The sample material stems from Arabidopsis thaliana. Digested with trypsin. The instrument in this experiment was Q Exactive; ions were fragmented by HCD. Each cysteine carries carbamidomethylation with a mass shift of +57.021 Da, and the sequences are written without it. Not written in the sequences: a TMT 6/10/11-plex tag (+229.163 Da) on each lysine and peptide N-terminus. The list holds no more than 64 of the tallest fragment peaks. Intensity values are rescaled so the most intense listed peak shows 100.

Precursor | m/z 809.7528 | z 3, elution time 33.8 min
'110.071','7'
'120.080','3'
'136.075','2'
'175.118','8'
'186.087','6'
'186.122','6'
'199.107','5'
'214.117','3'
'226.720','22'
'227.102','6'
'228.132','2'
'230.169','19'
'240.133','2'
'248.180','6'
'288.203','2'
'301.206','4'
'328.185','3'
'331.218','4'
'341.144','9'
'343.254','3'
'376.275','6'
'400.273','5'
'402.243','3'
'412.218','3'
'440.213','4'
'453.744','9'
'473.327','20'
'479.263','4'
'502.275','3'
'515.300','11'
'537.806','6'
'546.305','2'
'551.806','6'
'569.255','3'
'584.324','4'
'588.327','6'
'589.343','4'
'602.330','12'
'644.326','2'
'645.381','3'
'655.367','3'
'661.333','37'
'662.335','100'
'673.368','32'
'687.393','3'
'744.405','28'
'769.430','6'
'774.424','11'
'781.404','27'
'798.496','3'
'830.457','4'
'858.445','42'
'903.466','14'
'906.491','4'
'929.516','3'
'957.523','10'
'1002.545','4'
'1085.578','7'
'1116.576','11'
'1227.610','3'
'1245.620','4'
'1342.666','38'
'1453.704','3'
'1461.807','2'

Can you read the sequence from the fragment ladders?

The precursor's neutral mass is 2426.237 Da, given m/z 809.7528 and charge 3+.

y ions read from the C-terminal end; the starting point is water plus a proton (19.018):
y1 175.118: +156.100 = R
y2 288.203: +113.085 = L/I
y3 402.243: +114.040 = N
y4 588.327: +186.084 = W
y5 687.393: +99.066 = V
y6 774.424: +87.031 = S
y7 903.466: +129.042 = E
y8 1002.545: +99.079 = V
y9 1116.576: +114.031 = N
y10 1245.620: +129.044 = E
y11 1342.666: +97.046 = P
How far from the last y ion to MH+? 1084.58 = a gap, not read here

b ions: N-terminus first, starting mass one proton (1.007):
b1 301.206: +300.199 = A with the terminal +229.16
b2 400.273: +99.067 = V
b3 515.300: +115.027 = D
b4 602.330: +87.030 = S
b5 673.368: +71.038 = A
b6 744.405: +71.037 = A
b7 858.445: +114.040 = N
b8 957.523: +99.078 = V
b9 1085.578: +128.055 = Q

Spectrum assigned to AVDSAANVQPENVESVWNLR (calc. 2426.239 Da). The ladders do not distinguish L from I.

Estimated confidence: 99%
Peak labels:
858.445	b7
1342.666	y11
673.368	b5
744.405	b6
230.169	whole tag
903.466	y7
602.330	b4
515.300	b3
774.424	y6
1116.576	y9
957.523	b8
341.144	internal PEN
175.118	y1
1085.578	b9
588.327	y4
186.087	internal AN
186.122	internal NV-CO
227.102	internal PE
199.107	internal PE-CO
400.273	b2
1245.620	y10
584.324	b4-H2O
1002.545	y8
301.206	b1
440.213	internal PENV
830.457	a7
645.381	a5
655.367	b5-H2O
214.117	internal NV
929.516	a8
1453.704	y12-NH3
687.393	y5
1227.610	y10-H2O
402.243	y3
569.255	internal PENVE
288.203	y2
228.132	internal VQ